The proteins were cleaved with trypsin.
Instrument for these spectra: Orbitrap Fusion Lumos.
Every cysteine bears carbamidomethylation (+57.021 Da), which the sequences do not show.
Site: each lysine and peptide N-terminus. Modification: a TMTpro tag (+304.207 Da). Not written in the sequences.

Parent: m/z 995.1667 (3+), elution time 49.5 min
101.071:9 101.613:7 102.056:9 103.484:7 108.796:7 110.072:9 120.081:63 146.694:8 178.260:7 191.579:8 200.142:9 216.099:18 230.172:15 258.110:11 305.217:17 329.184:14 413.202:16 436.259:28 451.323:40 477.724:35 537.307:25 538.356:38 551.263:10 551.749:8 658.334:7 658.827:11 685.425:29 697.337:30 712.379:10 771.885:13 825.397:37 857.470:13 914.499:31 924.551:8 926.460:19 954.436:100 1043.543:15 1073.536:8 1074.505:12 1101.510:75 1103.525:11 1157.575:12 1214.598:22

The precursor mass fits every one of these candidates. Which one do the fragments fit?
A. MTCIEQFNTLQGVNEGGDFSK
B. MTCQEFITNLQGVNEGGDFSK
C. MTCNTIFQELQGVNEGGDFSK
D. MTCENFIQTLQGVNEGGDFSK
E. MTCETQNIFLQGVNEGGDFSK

Candidate B: MTCQEFITNLQGVNEGGDFSK.

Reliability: confident
Ions assigned:
451.32 y1
538.36 y2
685.43 y3
857.47 y5
914.50 y6
1043.54 y7
1157.58 y8
436.26 b1
537.31 b2
697.34 b3
825.40 b4
954.44 b5
1101.51 b6
1214.60 b7
216.10 int. TN
258.11 int. QE
329.18 int. ITN
101.07 Imm-Q
102.06 Imm-E
120.08 Imm-F
305.22 tag ion